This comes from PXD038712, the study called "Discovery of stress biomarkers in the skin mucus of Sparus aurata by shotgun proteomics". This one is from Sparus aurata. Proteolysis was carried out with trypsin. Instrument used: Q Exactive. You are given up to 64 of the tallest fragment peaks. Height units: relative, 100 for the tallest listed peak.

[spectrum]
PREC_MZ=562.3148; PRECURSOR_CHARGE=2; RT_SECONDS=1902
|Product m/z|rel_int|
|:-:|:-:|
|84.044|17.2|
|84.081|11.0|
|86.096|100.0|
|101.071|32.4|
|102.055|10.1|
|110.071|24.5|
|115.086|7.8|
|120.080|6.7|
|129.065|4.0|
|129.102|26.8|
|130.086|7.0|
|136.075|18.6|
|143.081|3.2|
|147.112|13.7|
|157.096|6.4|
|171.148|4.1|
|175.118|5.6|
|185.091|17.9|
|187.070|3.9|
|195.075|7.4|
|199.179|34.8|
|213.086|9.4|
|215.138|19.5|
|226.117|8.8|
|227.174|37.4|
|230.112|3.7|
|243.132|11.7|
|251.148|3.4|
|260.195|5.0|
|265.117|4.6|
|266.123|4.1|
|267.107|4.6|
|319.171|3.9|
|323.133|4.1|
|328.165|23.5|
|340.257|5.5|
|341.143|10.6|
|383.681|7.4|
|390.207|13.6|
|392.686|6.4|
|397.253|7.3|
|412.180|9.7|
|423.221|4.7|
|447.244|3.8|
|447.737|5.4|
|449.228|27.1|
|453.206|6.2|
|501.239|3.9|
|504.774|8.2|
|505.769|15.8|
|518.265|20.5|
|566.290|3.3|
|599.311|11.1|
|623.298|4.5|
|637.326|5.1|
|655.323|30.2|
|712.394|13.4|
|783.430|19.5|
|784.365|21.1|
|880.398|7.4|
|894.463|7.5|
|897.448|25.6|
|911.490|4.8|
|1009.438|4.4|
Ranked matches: {"LLLEHQASGR": "confident, 99%"}
Mods: none; Monoisotopic mass: 1122.6146 Da; Share of listed intensity explained: 62%; Bonds covered: 8 of 9; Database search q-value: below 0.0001; From protein: PurE domain-containing protein (PAICS, A0A671TYT7); Organism: Sparus aurata; Measured neutral mass: 1122.615 Da; Residues the ladder does not order: S8-G9
Peaks accounted for:
84.044,immonium E-H2O
86.096,immonium L/I
101.071,immonium Q
102.055,immonium E
110.071,immonium H
175.118,y1
199.179,a2
215.138,internal LE-CO
227.174,b2
243.132,internal LE
266.123,internal HQ
267.107,internal EH
319.171,y3
328.165,y6++
340.257,b3
383.681,y7-H2O++
390.207,y4
392.686,y7++
449.228,y8++
501.239,y5-NH3
505.769,y9++
518.265,y5
655.323,y6
784.365,y7
897.448,y8
Likely interfering peptide: DPQALSDHLK (2+), giving y1 147.112, b2 213.086, y2 260.195, b3 341.143, y3 397.253, b4 412.180, y5 599.311, y6 712.394, y7 783.430, y8 911.490